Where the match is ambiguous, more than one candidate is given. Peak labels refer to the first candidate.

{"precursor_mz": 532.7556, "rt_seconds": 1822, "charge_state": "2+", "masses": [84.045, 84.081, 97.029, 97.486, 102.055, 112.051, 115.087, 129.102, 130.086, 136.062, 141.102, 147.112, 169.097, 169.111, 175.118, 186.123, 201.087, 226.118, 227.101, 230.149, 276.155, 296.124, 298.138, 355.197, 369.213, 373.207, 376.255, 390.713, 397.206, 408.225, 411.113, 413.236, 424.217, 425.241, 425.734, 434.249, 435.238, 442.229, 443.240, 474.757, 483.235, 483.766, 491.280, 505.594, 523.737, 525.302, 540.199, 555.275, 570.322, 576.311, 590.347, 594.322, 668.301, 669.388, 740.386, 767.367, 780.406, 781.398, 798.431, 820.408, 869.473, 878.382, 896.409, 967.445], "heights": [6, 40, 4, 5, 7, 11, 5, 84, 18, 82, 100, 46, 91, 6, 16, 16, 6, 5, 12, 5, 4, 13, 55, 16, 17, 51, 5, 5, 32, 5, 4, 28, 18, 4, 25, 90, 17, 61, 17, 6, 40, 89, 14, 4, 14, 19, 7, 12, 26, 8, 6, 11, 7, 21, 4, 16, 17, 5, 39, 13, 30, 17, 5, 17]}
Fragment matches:
- 147.112: y1
- 276.155: y2
- 373.207: y3
- 540.199: y4
- 668.301: y5
- 767.367: y6
- 896.409: y7
- 967.445: y8
- 169.097: b2
- 298.138: b3
- 397.206: b4
- 525.302: b5
- 129.102: y1-H2O
- 130.086: y1-NH3
- 355.197: y3-H2O
- 442.229: y4-H3PO4
- 570.322: y5-H3PO4
- 669.388: y6-H3PO4
- 798.431: y7-H3PO4
- 869.473: y8-H3PO4
- 435.238: y8-H3PO4^2
- 594.322: b6-H3PO4
- 141.102: a2
- 369.213: a4
- 483.766: precursor-H3PO4^2
- 201.087: internal AE
- 227.101: internal PE
- 84.045: immonium E-H2O
- 84.081: immonium K-NH3
- 102.055: immonium E
Best candidate: PAEVKS[Phospho]PEK
Posterior probability: 99%
Competing matches: nothing close
Mods: phosphorylation on S6 | Formula: C43H74N11O18P | Precursor mass error: +1.5 ppm | Neutral mass: 1063.497 Da | Specificity: one end was not made by the enzyme | Residues whose order the peaks leave open: none

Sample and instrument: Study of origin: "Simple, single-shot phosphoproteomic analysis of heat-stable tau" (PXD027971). Species in the dataset: Macaca mulatta and Rattus norvegicus. Conditions of this sample: material: dorsolateral prefrontal cortex; time: 28.6 years of age; age group: aged; extract: heat-stable fraction, TiO2 phosphopeptide enrichment. The proteins were cleaved with trypsin. MS instrument: Q Exactive.